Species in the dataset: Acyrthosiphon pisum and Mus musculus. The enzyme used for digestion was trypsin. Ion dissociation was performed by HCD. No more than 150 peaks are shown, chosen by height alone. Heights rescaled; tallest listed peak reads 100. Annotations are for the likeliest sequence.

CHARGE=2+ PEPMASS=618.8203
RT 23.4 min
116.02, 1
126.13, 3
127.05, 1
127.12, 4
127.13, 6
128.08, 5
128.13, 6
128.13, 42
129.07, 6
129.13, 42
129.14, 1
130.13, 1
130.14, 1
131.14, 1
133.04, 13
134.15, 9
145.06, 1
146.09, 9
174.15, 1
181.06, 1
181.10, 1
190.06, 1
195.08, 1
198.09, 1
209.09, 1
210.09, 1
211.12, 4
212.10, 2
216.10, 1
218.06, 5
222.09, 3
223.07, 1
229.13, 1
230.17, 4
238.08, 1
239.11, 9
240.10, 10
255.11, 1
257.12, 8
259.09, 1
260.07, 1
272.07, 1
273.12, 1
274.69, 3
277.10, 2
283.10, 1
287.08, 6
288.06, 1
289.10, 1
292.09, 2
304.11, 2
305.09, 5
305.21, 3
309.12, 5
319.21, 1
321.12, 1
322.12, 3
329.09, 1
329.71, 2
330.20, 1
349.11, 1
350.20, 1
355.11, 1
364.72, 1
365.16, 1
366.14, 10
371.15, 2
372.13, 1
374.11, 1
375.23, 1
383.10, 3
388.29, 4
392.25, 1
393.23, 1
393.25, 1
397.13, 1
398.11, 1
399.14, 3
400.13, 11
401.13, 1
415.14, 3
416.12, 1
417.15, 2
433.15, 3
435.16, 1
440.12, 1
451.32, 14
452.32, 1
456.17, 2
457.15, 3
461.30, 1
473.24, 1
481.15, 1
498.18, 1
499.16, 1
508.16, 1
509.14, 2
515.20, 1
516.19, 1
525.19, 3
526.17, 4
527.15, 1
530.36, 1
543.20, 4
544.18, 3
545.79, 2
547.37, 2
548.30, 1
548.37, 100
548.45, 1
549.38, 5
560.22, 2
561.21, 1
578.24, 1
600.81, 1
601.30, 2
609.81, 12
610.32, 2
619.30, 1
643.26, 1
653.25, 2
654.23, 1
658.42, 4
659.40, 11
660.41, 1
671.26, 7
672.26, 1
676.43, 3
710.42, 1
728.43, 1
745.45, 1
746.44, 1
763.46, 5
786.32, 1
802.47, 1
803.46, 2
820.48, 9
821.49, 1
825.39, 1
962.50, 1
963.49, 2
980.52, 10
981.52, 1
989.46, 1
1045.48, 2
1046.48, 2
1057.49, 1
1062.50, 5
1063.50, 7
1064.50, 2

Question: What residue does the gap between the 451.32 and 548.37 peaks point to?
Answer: It works out to 97.05, which fits proline (P) (residue mass 97.05).

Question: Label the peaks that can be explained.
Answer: 451.32 y1+ | 548.37 y2+ | 676.43 y3+ | 763.46 y4+ | 820.48 y5+ | 980.52 y6+ | 257.12 b2+ | 417.15 b3+ | 561.21 b5+ | 786.32 b7+ | 530.36 y2-H2O+ | 658.42 y3-H2O+ | 659.40 y3-NH3+ | 745.45 y4-H2O+ | 746.44 y4-NH3+ | 802.47 y5-H2O+ | 803.46 y5-NH3+ | 962.50 y6-H2O+ | 963.49 y6-NH3+ | 545.79 y7-H2O++ | 239.11 b2-H2O+ | 240.10 b2-NH3+ | 399.14 b3-H2O+ | 400.13 b3-NH3+ | 456.17 b4-H2O+ | 457.15 b4-NH3+ | 543.20 b5-H2O+ | 544.18 b5-NH3+ | 671.26 b6-H2O+ | 229.13 a2+ | 609.81 p-H2O++ | 127.05 internal GS-H2O | 145.06 internal GS | 190.06 internal C[Carbamidomethyl]G-CO | 198.09 internal SQ-H2O | 216.10 internal SQ | 218.06 internal C[Carbamidomethyl]G | 255.11 internal GSQ-H2O | 273.12 internal GSQ | 287.08 internal C[Carbamidomethyl]GS-H2O | 289.10 internal QC[Carbamidomethyl] | 305.09 internal C[Carbamidomethyl]GS | 433.15 internal QC[Carbamidomethyl]GS | 133.04 immonium C(cam) | 305.21 cleaved tag | 126.13 reporter ion | 127.12 reporter ion | 127.13 reporter ion | 128.13 reporter ion | 128.13 reporter ion | 129.13 reporter ion | 129.14 reporter ion | 130.13 reporter ion | 130.14 reporter ion | 131.14 reporter ion | 134.15 reporter ion | 401.13 b3-NH3+ isotope | 452.32 y1+ isotope | 549.38 y2+ isotope | 610.32 p-H2O++ isotope | 660.41 y3-NH3+ isotope | 672.26 b6-H2O+ isotope | 821.49 y5+ isotope | 981.52 y6+ isotope

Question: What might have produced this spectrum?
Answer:
1) QQC[Carbamidomethyl]GSQPK[TMTpro] (99%)

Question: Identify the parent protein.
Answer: Diacylglycerol kinase epsilon (Dgke, Q9R1C6, Mus musculus), residues 140 to 147; number of other genes with the same peptide: 1.